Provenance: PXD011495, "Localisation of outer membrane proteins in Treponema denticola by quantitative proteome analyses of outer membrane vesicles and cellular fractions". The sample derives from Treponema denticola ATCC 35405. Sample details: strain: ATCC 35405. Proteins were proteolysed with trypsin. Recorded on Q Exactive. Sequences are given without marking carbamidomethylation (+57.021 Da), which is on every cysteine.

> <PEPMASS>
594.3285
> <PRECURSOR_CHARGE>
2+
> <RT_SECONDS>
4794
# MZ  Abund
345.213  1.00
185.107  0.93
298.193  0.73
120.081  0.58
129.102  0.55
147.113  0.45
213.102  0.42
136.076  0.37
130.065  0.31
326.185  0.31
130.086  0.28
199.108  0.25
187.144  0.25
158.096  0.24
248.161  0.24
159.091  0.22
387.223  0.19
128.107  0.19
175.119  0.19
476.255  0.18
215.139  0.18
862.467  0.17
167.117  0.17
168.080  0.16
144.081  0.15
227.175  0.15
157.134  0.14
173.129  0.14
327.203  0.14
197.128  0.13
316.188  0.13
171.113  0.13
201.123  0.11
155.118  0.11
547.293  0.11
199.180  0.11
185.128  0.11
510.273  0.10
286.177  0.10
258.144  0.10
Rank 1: [Delta:H(2)C(2)]-LWTTLAMPTK, probable
Monoisotopic mass: 1186.6420 Da | Precursor error: +0.4 ppm | Matched intensity: 47% | Cleavages seen: 6 of 9 | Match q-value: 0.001 | Protein's organism: Treponema denticola | Observed mass: 1186.642 Da
Identified fragments:
  129.102 y1-H2O
  130.086 y1-NH3
  147.113 y1
  159.091 imm. W
  248.161 y2
  286.177 int. TLA
  298.193 a2
  316.188 int. TTL
  326.185 b2
  327.203 y3-H2O
  345.213 y3
  387.223 int. TTLA
  476.255 y4
  510.273 b4-H2O
  547.293 y5
  862.467 y8